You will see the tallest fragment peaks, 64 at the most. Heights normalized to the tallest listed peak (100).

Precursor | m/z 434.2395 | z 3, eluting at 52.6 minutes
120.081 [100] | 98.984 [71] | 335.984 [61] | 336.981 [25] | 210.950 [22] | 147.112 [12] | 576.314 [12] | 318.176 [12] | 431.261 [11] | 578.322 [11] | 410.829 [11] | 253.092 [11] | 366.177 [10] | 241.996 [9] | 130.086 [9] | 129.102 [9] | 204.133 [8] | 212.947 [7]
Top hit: LDHPLFFLNGK [very strong, 99%]
Elemental formula: C63H93N15O15 | Calculated mass: 1299.6976 Da | Precursor mass error: -0.7 ppm | Share of listed intensity explained: 50% | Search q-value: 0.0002 | Source protein: Serine/threonine-protein kinase Haspin homolog ALK1 (ALK1, P43633) | Location: 645-655 | Stretches of unproven order: L1-H3, P4-L5
Interpreted peaks: 120.081 = immonium F; 147.112 = y1; 576.314 = b5; 318.176 = y3; 431.261 = y4; 578.322 = y5; 253.092 = internal-DH; 366.177 = b3; 130.086 = y1-NH3; 129.102 = y1-H2O; 204.133 = y2

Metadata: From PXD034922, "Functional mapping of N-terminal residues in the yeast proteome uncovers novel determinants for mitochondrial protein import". The sample was taken from Saccharomyces cerevisiae. Sample conditions: strain: BY4741; material: cells; genotype: NAT3-protein A tagged; treatment: bait Nat3p (NatB); extract: IgG affinity purification of translating ribosomes (sel-TRAP). Digestion of the proteins employed trypsin. Instrument: Q Exactive (fragmentation by HCD).